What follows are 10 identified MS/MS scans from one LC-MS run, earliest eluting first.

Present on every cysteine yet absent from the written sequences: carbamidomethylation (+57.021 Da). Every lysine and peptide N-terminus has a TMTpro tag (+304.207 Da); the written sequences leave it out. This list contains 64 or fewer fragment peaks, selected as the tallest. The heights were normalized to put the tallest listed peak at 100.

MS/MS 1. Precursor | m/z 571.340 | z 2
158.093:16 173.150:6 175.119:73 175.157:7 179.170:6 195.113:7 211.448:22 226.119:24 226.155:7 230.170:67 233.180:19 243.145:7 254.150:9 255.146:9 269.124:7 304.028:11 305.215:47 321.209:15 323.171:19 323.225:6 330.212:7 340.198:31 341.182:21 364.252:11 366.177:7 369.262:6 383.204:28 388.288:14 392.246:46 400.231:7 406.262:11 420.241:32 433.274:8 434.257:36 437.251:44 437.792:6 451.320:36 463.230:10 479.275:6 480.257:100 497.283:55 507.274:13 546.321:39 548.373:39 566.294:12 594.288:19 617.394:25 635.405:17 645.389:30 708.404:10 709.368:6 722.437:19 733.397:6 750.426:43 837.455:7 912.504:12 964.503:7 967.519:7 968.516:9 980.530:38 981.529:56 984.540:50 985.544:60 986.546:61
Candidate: SPGVPPQR
Chance of being right: 90%
Mods: only the fixed ones
Intensity explained: 38%
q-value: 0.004
Residues the ladder does not order: P2-G3, P6-Q7
Assigned peaks: y1-17 = 158.093, y1 = 175.119, int PGV = 254.150, whole tag = 305.215, int PPQ = 323.171, a1 = 364.252, y3-17 = 383.204, b1 = 392.246, y3 = 400.231, y4-18 = 479.275, y4-17 = 480.257, y4 = 497.283, b3 = 546.321, a4 = 617.394, b4 = 645.389, y7-17 = 733.397, y7 = 750.426

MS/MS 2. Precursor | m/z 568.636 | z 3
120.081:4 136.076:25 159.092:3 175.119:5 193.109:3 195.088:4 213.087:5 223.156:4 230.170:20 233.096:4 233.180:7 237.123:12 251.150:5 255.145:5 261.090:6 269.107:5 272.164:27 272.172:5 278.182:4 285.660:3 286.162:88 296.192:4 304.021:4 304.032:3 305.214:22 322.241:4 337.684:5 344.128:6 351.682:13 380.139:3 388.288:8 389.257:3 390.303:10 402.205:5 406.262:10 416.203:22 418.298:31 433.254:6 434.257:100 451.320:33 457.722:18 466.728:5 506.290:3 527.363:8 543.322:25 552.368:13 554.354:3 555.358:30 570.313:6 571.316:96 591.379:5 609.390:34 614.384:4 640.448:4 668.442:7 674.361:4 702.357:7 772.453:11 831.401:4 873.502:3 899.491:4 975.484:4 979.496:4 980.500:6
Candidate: EHMETYGTK
Chance of being right: 99%
Mods: only the fixed ones
Intensity explained: 66%
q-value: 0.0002
Residues the ladder does not order: none
Assigned peaks: imm Y = 136.076, int ME-28 = 233.096, int ME = 261.090, int HM = 269.107, b2^2 = 286.162, y3-18^2 = 296.192, whole tag = 305.214, b3^2 = 351.682, a1 = 406.262, b4^2 = 416.203, b1 = 434.257, y1 = 451.320, b5-18^2 = 457.722, b5^2 = 466.728, a2 = 543.322, y2 = 552.368, b2 = 571.316, y3-18 = 591.379, y3 = 609.390, a3 = 674.361, b3 = 702.357, y4 = 772.453, b4 = 831.401, y5 = 873.502

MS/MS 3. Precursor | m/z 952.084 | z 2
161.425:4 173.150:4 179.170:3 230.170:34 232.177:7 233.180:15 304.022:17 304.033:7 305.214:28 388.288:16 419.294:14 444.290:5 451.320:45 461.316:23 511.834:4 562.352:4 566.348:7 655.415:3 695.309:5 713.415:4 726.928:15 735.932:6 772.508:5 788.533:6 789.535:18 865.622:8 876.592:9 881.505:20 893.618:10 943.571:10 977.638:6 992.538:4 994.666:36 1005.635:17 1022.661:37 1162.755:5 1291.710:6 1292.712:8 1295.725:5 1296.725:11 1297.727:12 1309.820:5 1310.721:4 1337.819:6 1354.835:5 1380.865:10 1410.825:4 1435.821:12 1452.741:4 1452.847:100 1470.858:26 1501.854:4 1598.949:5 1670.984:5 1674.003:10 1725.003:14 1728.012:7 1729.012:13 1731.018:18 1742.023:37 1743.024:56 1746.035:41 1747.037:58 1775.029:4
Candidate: RKEPAFDK
Chance of being right: 99%
Mods: only the fixed ones
Intensity explained: 42%
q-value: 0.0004
Residues the ladder does not order: P4-A5
Assigned peaks: whole tag = 305.214, y1 = 451.320, b1 = 461.316, y2 = 566.348, y3 = 713.415, b7^2 = 726.928, a2 = 865.622, b2-17 = 876.592, y5 = 881.505, b2 = 893.618, precursor-17^2 = 943.571, y6-18 = 992.538, a3 = 994.666, b3-17 = 1005.635, b3 = 1022.661, a6 = 1309.820, b6 = 1337.819, b7-17 = 1435.821, b7 = 1452.847

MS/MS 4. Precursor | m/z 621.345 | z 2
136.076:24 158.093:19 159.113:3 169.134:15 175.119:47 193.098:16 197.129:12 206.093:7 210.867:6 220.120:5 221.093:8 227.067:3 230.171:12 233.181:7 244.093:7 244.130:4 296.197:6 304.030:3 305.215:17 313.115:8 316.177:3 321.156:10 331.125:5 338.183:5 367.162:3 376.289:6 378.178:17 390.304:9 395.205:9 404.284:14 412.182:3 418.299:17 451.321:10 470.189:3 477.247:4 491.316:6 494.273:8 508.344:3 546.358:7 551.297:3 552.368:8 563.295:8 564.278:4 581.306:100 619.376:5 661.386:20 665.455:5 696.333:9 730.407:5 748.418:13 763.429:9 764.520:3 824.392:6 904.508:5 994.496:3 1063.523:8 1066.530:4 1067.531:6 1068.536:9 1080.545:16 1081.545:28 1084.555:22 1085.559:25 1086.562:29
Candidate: LQDSVGYR
Chance of being right: 99%
Mods: only the fixed ones
Intensity explained: 57%
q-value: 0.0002
Residues the ladder does not order: none
Assigned peaks: imm Y = 136.076, y1-17 = 158.093, y1 = 175.119, int GY-28 = 193.098, int GY = 221.093, int QD = 244.093, int SVG = 244.130, whole tag = 305.215, int QDS-18 = 313.115, y2-17 = 321.156, int QDS = 331.125, y2 = 338.183, y3-17 = 378.178, a1 = 390.304, y3 = 395.205, b1 = 418.299, y4-17 = 477.247, y4 = 494.273, b2 = 546.358, y5-18 = 563.295, y5-17 = 564.278, y5 = 581.306, b3 = 661.386, y6 = 696.333, b4-18 = 730.407, b4 = 748.418, y7 = 824.392, b6 = 904.508

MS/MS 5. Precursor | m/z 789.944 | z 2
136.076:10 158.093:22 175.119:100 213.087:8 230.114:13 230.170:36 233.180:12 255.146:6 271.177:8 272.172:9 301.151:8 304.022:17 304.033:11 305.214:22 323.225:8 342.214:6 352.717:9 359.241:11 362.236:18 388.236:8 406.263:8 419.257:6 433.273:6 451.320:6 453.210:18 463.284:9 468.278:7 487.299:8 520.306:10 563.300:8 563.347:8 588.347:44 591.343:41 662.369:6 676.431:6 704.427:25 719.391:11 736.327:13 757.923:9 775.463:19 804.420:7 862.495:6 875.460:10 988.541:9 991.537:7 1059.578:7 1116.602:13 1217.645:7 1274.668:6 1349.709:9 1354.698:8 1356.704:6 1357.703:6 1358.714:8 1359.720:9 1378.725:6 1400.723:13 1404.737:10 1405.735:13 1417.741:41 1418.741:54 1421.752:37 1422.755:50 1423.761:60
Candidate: GTGALASETQALR
Chance of being right: 99%
Mods: only the fixed ones
Intensity explained: 44%
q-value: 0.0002
Residues the ladder does not order: A11-L12
Assigned peaks: y1-17 = 158.093, y1 = 175.119, int TGA = 230.114, y2-17 = 271.177, int TQA = 301.151, whole tag = 305.214, y3-17 = 342.214, y3 = 359.241, b1 = 362.236, b2 = 463.284, y4 = 487.299, b3 = 520.306, a4 = 563.347, y5 = 588.347, b4 = 591.343, a5 = 676.431, b5 = 704.427, b6 = 775.463, y7 = 804.420, b7 = 862.495, y8 = 875.460, y9 = 988.541, b8 = 991.537, y10 = 1059.578, y11 = 1116.602, y12 = 1217.645

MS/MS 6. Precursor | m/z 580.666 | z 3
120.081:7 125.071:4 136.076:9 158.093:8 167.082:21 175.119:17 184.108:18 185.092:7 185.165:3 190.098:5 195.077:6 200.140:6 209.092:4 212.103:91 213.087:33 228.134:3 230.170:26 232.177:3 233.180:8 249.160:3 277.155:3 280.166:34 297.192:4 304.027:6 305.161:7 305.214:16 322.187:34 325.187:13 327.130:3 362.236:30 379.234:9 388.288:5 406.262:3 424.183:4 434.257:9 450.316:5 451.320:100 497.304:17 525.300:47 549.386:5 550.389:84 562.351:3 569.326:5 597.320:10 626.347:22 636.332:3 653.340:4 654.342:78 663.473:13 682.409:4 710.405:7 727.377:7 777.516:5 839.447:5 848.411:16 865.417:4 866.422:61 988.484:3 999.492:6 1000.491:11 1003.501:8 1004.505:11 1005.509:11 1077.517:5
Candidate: GYEPDPNIVK
Chance of being right: 99%
Mods: only the fixed ones
Intensity explained: 67%
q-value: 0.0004
Residues the ladder does not order: P4-D5
Assigned peaks: imm Y = 136.076, int PN-28 = 184.108, int PD-28 = 185.092, int NI-28 = 200.140, int PN = 212.103, int PD = 213.087, int NI = 228.134, whole tag = 305.214, int PNI = 325.187, int DPN = 327.130, b1 = 362.236, int PDPN = 424.183, y1 = 451.320, a2 = 497.304, b2 = 525.300, y2 = 550.389, a3 = 626.347, b3-18 = 636.332, b3 = 654.342, y3 = 663.473, y4 = 777.516, b5-18 = 848.411, b5 = 866.422, b7 = 1077.517

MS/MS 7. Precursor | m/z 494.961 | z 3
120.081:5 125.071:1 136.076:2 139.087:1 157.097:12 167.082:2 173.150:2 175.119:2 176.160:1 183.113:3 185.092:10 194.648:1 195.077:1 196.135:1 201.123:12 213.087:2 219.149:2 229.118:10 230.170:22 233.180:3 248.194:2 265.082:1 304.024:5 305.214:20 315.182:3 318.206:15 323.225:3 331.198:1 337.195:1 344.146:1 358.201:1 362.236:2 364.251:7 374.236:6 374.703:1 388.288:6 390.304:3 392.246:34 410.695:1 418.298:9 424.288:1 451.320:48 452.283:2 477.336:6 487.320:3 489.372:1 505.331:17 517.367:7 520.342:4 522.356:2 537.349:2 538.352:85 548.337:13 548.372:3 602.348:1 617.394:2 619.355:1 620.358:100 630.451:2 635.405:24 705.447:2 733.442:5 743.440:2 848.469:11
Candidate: SLDLDPSK
Chance of being right: 99%
Mods: only the fixed ones
Intensity explained: 77%
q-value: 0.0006
Residues the ladder does not order: none
Assigned peaks: int PS-28 = 157.097, int PS-18 = 167.082, int PS = 185.092, int LD-28 = 201.123, int DP = 213.087, int LD = 229.118, whole tag = 305.214, y3^2 = 318.206, int DLD = 344.146, a1 = 364.251, b1 = 392.246, y1 = 451.320, a2 = 477.336, b2-18 = 487.320, b2 = 505.331, y2-18 = 520.342, y2 = 538.352, b3-18 = 602.348, y3-18 = 617.394, b3 = 620.358, y3 = 635.405, a4 = 705.447, b4 = 733.442, b5 = 848.469

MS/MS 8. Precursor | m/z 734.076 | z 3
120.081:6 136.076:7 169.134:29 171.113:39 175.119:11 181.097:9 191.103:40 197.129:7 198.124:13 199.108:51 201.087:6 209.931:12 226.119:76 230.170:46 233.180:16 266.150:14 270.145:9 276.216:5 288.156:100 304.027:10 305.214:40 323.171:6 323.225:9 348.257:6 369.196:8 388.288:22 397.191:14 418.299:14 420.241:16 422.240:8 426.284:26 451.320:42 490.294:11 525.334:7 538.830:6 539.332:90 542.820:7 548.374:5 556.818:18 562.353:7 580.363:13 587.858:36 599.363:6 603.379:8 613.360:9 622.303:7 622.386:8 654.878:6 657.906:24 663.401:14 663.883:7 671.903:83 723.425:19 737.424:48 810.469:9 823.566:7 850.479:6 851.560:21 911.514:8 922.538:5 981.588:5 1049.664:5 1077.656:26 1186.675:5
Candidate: DKEMLTFM(+15.99)EK
Chance of being right: 90%
Mods: oxidation on M8
Intensity explained: 20%
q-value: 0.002
Residues the ladder does not order: K2-E3
Assigned peaks: imm F = 120.081, whole tag = 305.214, b1 = 420.241, y1 = 451.320, b4^2 = 556.818, y2-18 = 562.353, y2 = 580.363, b5^2 = 613.360, b6-18^2 = 654.878, y3-64 = 663.401, b6^2 = 663.883, b7^2 = 737.424, y4-64 = 810.469, y5-64 = 911.514, b3 = 981.588

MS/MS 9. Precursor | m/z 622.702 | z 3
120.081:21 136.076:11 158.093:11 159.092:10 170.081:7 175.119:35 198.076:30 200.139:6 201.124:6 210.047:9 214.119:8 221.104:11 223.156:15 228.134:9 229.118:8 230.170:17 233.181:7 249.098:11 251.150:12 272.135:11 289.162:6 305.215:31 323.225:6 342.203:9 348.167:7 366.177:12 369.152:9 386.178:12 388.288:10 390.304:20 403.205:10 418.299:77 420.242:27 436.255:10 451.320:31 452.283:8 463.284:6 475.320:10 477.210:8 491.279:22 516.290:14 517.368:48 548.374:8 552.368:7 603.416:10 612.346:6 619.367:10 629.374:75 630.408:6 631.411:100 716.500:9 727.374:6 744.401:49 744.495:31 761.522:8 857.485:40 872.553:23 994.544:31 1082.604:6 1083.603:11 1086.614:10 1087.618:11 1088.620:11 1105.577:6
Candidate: LVNLQHLDLLNNR
Chance of being right: 99%
Mods: only the fixed ones
Intensity explained: 70%
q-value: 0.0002
Residues the ladder does not order: none
Assigned peaks: y1-17 = 158.093, y1 = 175.119, int NL-28 = 200.139, int LD-28 = 201.124, int VN = 214.119, int HL-28 = 223.156, int NL = 228.134, int LD = 229.118, int HL = 251.150, y2-17 = 272.135, y2 = 289.162, whole tag = 305.215, int LDL = 342.203, int HLD = 366.177, y3-17 = 386.178, a1 = 390.304, y3 = 403.205, b1 = 418.299, y7-18^2 = 420.242, y4 = 516.290, b2 = 517.368, a3 = 603.416, y5-17 = 612.346, b8^2 = 619.367, y5 = 629.374, b3 = 631.411, a4 = 716.500, y6-17 = 727.374, y6 = 744.401, b4 = 744.495, y7 = 857.485, b5 = 872.553, y8 = 994.544, y9-17 = 1105.577

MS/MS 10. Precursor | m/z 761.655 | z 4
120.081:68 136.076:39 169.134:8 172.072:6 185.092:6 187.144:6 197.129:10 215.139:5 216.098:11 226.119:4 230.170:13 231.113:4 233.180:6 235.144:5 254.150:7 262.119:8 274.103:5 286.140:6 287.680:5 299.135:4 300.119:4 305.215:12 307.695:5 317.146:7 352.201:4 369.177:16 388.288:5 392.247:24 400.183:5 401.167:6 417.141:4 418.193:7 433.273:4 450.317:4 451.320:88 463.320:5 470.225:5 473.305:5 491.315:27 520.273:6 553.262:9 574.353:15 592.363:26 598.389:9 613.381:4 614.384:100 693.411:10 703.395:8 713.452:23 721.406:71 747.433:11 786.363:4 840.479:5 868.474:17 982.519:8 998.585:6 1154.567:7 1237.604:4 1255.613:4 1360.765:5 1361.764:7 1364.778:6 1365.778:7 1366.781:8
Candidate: SVTEFNGDTITNTM(+15.99)TLGDIVYK
Chance of being right: 90%
Mods: oxidation on M14
Intensity explained: 76%
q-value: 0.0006
Residues the ladder does not order: G7-D8, I10-L16, G17-I19
Assigned peaks: imm F = 120.081, imm Y = 136.076, int NG = 172.072, int TI-28 = 187.144, int TI-18 = 197.129, int TI = 215.139, int TN = 216.098, int FN = 262.119, int GDT = 274.103, int LGD = 286.140, int TNT-18 = 299.135, whole tag = 305.215, y2^2 = 307.695, int TNT = 317.146, b1 = 392.247, y1 = 451.320, a2 = 463.320, b2-18 = 473.305, b2 = 491.315, b3-18 = 574.353, b3 = 592.363, y2 = 614.384, a4 = 693.411, b4-18 = 703.395, y3 = 713.452, b4 = 721.406, a5 = 840.479, b5 = 868.474, b6 = 982.519, y6 = 998.585, b8 = 1154.567, b9-18 = 1237.604, b9 = 1255.613

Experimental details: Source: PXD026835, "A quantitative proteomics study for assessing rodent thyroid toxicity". organism=Rattus norvegicus. Male Wistar rats were fed the direct thyroid toxicant propylthiouracil or the indirect toxicant phenytoin at two doses for 2 or 4 weeks, or 4 weeks plus 2 weeks recovery, with vehicle-diet controls, to study thyroid toxicity by multi-omics. Liver and thyroid proteomes were measured in TMTpro 16-plex mixes, each combining treatment groups, controls and a pooled reference. The runs here are the two fractions of one liver TMT mix. The sample: strain: Wistar (RjHan:WI), male; material: liver; fraction: 1. For digestion, trypsin was used. Instrument: Q Exactive HF; fragmentation: HCD.